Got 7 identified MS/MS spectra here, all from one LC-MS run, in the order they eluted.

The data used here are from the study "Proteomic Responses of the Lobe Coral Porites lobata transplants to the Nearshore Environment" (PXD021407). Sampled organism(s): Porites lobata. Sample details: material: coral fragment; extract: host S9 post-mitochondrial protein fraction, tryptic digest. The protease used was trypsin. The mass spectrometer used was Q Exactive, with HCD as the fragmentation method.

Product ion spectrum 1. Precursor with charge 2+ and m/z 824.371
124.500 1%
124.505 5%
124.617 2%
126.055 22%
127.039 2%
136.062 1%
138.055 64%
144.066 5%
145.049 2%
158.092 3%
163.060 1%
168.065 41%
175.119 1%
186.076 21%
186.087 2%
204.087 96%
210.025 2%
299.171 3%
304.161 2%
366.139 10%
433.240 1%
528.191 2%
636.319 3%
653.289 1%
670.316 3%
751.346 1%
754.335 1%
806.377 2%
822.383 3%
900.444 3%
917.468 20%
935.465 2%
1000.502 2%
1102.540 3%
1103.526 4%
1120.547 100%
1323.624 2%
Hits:
1. NALADN(+730.26)ATK, 0.90
Fragment matches:
124.500 1% = unknown
124.505 5% = unknown
124.617 2% = unknown
126.055 22% = unknown
127.039 2% = unknown
136.062 1% = unknown
138.055 64% = HexNAc fragment oxonium
144.066 5% = HexNAc fragment oxonium
145.049 2% = unknown
158.092 3% = a2
163.060 1% = unknown
168.065 41% = HexNAc-2H2O oxonium
175.119 1% = unknown
186.076 21% = HexNAc-H2O oxonium
186.087 2% = b2
204.087 96% = HexNAc oxonium
210.025 2% = unknown
299.171 3% = b3
304.161 2% = unknown
366.139 10% = HexHexNAc oxonium
433.240 1% = y4
528.191 2% = Hex2HexNAc oxonium
636.319 3% = unknown
653.289 1% = b7-NH3
670.316 3% = b7
751.346 1% = unknown
754.335 1% = b8-NH3
806.377 2% = unknown
822.383 3% = unknown
900.444 3% = unknown
917.468 20% = Y0
935.465 2% = unknown
1000.502 2% = unknown
1102.540 3% = unknown
1103.526 4% = unknown
1120.547 100% = Y1
1323.624 2% = Y2

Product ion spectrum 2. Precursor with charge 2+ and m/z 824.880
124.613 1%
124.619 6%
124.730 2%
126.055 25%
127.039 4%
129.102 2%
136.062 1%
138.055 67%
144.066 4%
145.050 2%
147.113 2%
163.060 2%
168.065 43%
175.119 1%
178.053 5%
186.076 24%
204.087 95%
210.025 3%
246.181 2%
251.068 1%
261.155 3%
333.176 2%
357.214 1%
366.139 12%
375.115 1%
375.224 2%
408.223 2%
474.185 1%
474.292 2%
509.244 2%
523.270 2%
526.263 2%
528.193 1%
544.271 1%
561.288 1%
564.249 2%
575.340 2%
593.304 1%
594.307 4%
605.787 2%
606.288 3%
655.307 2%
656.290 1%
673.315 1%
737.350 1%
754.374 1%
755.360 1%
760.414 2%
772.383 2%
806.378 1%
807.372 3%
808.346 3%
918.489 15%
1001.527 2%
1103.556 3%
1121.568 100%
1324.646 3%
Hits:
1. GTN(+730.26)ATVEVK, 0.90
Fragment matches:
124.613 1% = unknown
124.619 6% = unknown
124.730 2% = unknown
126.055 25% = unknown
127.039 4% = unknown
129.102 2% = y1-H2O
136.062 1% = unknown
138.055 67% = HexNAc fragment oxonium
144.066 4% = HexNAc fragment oxonium
145.050 2% = unknown
147.113 2% = y1
163.060 2% = unknown
168.065 43% = HexNAc-2H2O oxonium
175.119 1% = unknown
178.053 5% = unknown
186.076 24% = HexNAc-H2O oxonium
204.087 95% = HexNAc oxonium
210.025 3% = unknown
246.181 2% = y2
251.068 1% = unknown
261.155 3% = unknown
333.176 2% = unknown
357.214 1% = y3-H2O
366.139 12% = HexHexNAc oxonium
375.115 1% = unknown
375.224 2% = y3
408.223 2% = unknown
474.185 1% = unknown
474.292 2% = y4
509.244 2% = unknown
523.270 2% = unknown
526.263 2% = b6-H2O
528.193 1% = Hex2HexNAc oxonium
544.271 1% = b6
561.288 1% = Y1++
564.249 2% = unknown
575.340 2% = y5
593.304 1% = unknown
594.307 4% = unknown
605.787 2% = unknown
606.288 3% = unknown
655.307 2% = b7-H2O
656.290 1% = b7-NH3
673.315 1% = b7
737.350 1% = unknown
754.374 1% = b8-H2O
755.360 1% = b8-NH3
760.414 2% = y7
772.383 2% = b8
806.378 1% = unknown
807.372 3% = unknown
808.346 3% = unknown
918.489 15% = Y0
1001.527 2% = unknown
1103.556 3% = unknown
1121.568 100% = Y1
1324.646 3% = Y2

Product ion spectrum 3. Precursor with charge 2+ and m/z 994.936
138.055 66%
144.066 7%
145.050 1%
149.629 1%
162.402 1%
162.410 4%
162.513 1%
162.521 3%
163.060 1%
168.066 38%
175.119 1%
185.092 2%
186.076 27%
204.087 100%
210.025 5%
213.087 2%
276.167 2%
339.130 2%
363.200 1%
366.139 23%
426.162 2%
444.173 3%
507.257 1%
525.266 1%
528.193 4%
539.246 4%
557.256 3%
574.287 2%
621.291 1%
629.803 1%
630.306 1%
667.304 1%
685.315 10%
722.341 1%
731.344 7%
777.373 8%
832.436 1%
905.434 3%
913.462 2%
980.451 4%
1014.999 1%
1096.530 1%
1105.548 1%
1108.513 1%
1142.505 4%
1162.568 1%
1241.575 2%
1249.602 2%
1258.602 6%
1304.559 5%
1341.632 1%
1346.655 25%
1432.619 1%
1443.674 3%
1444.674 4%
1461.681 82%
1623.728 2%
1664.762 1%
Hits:
1. DPSGSLQPN(+730.26)STR, 0.90
Fragment matches:
138.055 66% = HexNAc fragment oxonium
144.066 7% = HexNAc fragment oxonium
145.050 1% = unknown
149.629 1% = unknown
162.402 1% = unknown
162.410 4% = unknown
162.513 1% = unknown
162.521 3% = unknown
163.060 1% = unknown
168.066 38% = HexNAc-2H2O oxonium
175.119 1% = y1
185.092 2% = a2
186.076 27% = HexNAc-H2O oxonium
204.087 100% = HexNAc oxonium
210.025 5% = unknown
213.087 2% = b2
276.167 2% = y2
339.130 2% = b4-H2O
363.200 1% = y3
366.139 23% = HexHexNAc oxonium
426.162 2% = b5-H2O
444.173 3% = b5
507.257 1% = unknown
525.266 1% = unknown
528.193 4% = Hex2HexNAc oxonium
539.246 4% = b6-H2O
557.256 3% = b6
574.287 2% = unknown
621.291 1% = unknown
629.803 1% = Y0++
630.306 1% = Y0++ isotope
667.304 1% = b7-H2O
685.315 10% = b7
722.341 1% = unknown
731.344 7% = Y1++
777.373 8% = unknown
832.436 1% = unknown
905.434 3% = unknown
913.462 2% = unknown
980.451 4% = unknown
1014.999 1% = unknown
1096.530 1% = unknown
1105.548 1% = unknown
1108.513 1% = unknown
1142.505 4% = unknown
1162.568 1% = unknown
1241.575 2% = unknown
1249.602 2% = unknown
1258.602 6% = Y0
1304.559 5% = unknown
1341.632 1% = unknown
1346.655 25% = unknown
1432.619 1% = unknown
1443.674 3% = unknown
1444.674 4% = unknown
1461.681 82% = Y1
1623.728 2% = unknown
1664.762 1% = Y2

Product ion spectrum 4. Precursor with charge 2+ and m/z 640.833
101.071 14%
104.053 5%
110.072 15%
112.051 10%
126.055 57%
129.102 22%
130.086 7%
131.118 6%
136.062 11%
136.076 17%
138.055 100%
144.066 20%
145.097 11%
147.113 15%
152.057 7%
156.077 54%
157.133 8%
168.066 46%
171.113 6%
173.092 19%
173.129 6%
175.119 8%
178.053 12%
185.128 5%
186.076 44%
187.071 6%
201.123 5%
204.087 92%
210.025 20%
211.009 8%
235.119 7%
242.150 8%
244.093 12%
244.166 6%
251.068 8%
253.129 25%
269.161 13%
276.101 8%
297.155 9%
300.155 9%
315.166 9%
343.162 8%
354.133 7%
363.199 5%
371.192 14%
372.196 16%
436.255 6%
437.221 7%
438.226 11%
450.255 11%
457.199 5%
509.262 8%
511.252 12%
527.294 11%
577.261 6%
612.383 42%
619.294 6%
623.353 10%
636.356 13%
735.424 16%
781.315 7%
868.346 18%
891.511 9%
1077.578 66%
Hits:
1. ADGVVSVTTTK with O-linked sugar of composition HexNAc1 (+203.079 Da) (unlocalised), 0.90
Fragment matches:
101.071 14% = unknown
104.053 5% = unknown
110.072 15% = unknown
112.051 10% = unknown
126.055 57% = unknown
129.102 22% = y1-H2O
130.086 7% = y1-NH3
131.118 6% = unknown
136.062 11% = unknown
136.076 17% = unknown
138.055 100% = HexNAc fragment oxonium
144.066 20% = HexNAc fragment oxonium
145.097 11% = unknown
147.113 15% = y1
152.057 7% = unknown
156.077 54% = unknown
157.133 8% = unknown
168.066 46% = HexNAc-2H2O oxonium
171.113 6% = unknown
173.092 19% = unknown
173.129 6% = int. VT-CO
175.119 8% = unknown
178.053 12% = unknown
185.128 5% = unknown
186.076 44% = HexNAc-H2O oxonium
187.071 6% = b2
201.123 5% = int. VT
204.087 92% = HexNAc oxonium
210.025 20% = unknown
211.009 8% = unknown
235.119 7% = unknown
242.150 8% = unknown
244.093 12% = b3
244.166 6% = unknown
251.068 8% = unknown
253.129 25% = unknown
269.161 13% = unknown
276.101 8% = unknown
297.155 9% = unknown
300.155 9% = unknown
315.166 9% = a4
343.162 8% = b4
354.133 7% = unknown
363.199 5% = unknown
371.192 14% = int. DGVV
372.196 16% = unknown
436.255 6% = unknown
437.221 7% = unknown
438.226 11% = unknown
450.255 11% = y4
457.199 5% = unknown
509.262 8% = unknown
511.252 12% = b6-H2O
527.294 11% = unknown
577.261 6% = unknown
612.383 42% = unknown
619.294 6% = unknown
623.353 10% = unknown
636.356 13% = y6
735.424 16% = y7
781.315 7% = unknown
868.346 18% = unknown
891.511 9% = y9
1077.578 66% = Y0

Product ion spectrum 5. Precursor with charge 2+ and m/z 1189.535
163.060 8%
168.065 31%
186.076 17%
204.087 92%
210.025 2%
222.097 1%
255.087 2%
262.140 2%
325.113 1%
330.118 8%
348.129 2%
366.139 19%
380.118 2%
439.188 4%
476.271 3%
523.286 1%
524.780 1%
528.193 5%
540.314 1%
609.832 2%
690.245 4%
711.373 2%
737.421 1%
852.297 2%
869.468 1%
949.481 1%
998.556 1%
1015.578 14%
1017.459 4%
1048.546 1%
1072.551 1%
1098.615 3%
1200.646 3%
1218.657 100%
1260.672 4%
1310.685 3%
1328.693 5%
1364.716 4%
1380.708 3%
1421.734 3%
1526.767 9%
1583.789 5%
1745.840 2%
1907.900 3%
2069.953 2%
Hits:
1. GIVGN(+1362.48)VTLDK, 0.90
Fragment matches:
163.060 8% = unknown
168.065 31% = HexNAc-2H2O oxonium
186.076 17% = HexNAc-H2O oxonium
204.087 92% = HexNAc oxonium
210.025 2% = unknown
222.097 1% = unknown
255.087 2% = unknown
262.140 2% = y2
325.113 1% = unknown
330.118 8% = unknown
348.129 2% = unknown
366.139 19% = HexHexNAc oxonium
380.118 2% = unknown
439.188 4% = unknown
476.271 3% = y4
523.286 1% = b6-NH3
524.780 1% = unknown
528.193 5% = Hex2HexNAc oxonium
540.314 1% = b6
609.832 2% = Y1++
690.245 4% = unknown
711.373 2% = Y2++
737.421 1% = b8-NH3
852.297 2% = unknown
869.468 1% = b9
949.481 1% = unknown
998.556 1% = unknown
1015.578 14% = Y0
1017.459 4% = unknown
1048.546 1% = unknown
1072.551 1% = unknown
1098.615 3% = unknown
1200.646 3% = unknown
1218.657 100% = Y1
1260.672 4% = unknown
1310.685 3% = unknown
1328.693 5% = unknown
1364.716 4% = Y1+Fuc
1380.708 3% = unknown
1421.734 3% = Y2
1526.767 9% = unknown
1583.789 5% = Y3
1745.840 2% = Y4
1907.900 3% = Y5
2069.953 2% = unknown

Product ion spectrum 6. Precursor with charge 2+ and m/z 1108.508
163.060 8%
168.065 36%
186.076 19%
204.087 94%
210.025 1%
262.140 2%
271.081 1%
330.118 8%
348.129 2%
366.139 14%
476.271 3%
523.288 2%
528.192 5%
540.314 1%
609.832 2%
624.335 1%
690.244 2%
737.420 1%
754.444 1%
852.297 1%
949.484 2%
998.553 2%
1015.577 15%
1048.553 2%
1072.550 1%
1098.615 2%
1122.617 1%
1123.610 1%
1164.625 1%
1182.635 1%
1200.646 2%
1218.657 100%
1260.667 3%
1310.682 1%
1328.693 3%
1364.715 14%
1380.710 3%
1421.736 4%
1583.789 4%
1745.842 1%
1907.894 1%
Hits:
1. GIVGN(+1200.43)VTLDK, 0.90
Fragment matches:
163.060 8% = unknown
168.065 36% = HexNAc-2H2O oxonium
186.076 19% = HexNAc-H2O oxonium
204.087 94% = HexNAc oxonium
210.025 1% = unknown
262.140 2% = y2
271.081 1% = unknown
330.118 8% = unknown
348.129 2% = unknown
366.139 14% = HexHexNAc oxonium
476.271 3% = y4
523.288 2% = b6-NH3
528.192 5% = Hex2HexNAc oxonium
540.314 1% = b6
609.832 2% = Y1++
624.335 1% = b7-NH3
690.244 2% = unknown
737.420 1% = b8-NH3
754.444 1% = b8
852.297 1% = unknown
949.484 2% = unknown
998.553 2% = unknown
1015.577 15% = Y0
1048.553 2% = unknown
1072.550 1% = unknown
1098.615 2% = unknown
1122.617 1% = unknown
1123.610 1% = unknown
1164.625 1% = unknown
1182.635 1% = unknown
1200.646 2% = unknown
1218.657 100% = Y1
1260.667 3% = unknown
1310.682 1% = unknown
1328.693 3% = unknown
1364.715 14% = Y1+Fuc
1380.710 3% = unknown
1421.736 4% = Y2
1583.789 4% = Y3
1745.842 1% = Y4
1907.894 1% = Y5

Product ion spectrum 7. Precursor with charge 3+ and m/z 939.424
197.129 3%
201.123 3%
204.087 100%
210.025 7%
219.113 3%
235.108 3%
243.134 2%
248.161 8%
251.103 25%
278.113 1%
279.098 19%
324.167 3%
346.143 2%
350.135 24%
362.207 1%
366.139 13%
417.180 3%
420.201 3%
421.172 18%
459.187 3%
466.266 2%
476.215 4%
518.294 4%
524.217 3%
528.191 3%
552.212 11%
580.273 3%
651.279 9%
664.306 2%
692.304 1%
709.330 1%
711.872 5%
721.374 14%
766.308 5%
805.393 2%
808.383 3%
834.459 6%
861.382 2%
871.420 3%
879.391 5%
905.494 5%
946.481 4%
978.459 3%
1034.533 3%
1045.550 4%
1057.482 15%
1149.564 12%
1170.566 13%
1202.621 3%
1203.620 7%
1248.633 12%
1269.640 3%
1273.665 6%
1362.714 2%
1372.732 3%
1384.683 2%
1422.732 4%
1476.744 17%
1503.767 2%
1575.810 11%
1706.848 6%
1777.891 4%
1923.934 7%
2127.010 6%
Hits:
1. DYAAMVDIVDEAIGN(+892.32)VTK, 0.90
Fragment matches:
197.129 3% = unknown
201.123 3% = int. VT
204.087 100% = HexNAc oxonium
210.025 7% = unknown
219.113 3% = unknown
235.108 3% = int. YA
243.134 2% = unknown
248.161 8% = y2
251.103 25% = a2
278.113 1% = unknown
279.098 19% = b2
324.167 3% = unknown
346.143 2% = int. MVD
350.135 24% = b3
362.207 1% = unknown
366.139 13% = HexHexNAc oxonium
417.180 3% = int. AMVD
420.201 3% = unknown
421.172 18% = b4
459.187 3% = unknown
466.266 2% = unknown
476.215 4% = unknown
518.294 4% = y5
524.217 3% = a5
528.191 3% = Hex2HexNAc oxonium
552.212 11% = b5
580.273 3% = unknown
651.279 9% = b6
664.306 2% = unknown
692.304 1% = unknown
709.330 1% = unknown
711.872 5% = unknown
721.374 14% = unknown
766.308 5% = b7
805.393 2% = unknown
808.383 3% = unknown
834.459 6% = unknown
861.382 2% = b8-H2O
871.420 3% = unknown
879.391 5% = b8
905.494 5% = unknown
946.481 4% = y9
978.459 3% = b9
1034.533 3% = unknown
1045.550 4% = y10
1057.482 15% = unknown
1149.564 12% = unknown
1170.566 13% = unknown
1202.621 3% = unknown
1203.620 7% = unknown
1248.633 12% = unknown
1269.640 3% = unknown
1273.665 6% = y12
1362.714 2% = unknown
1372.732 3% = y13
1384.683 2% = unknown
1422.732 4% = unknown
1476.744 17% = unknown
1503.767 2% = y14
1575.810 11% = unknown
1706.848 6% = unknown
1777.891 4% = unknown
1923.934 7% = Y0
2127.010 6% = Y1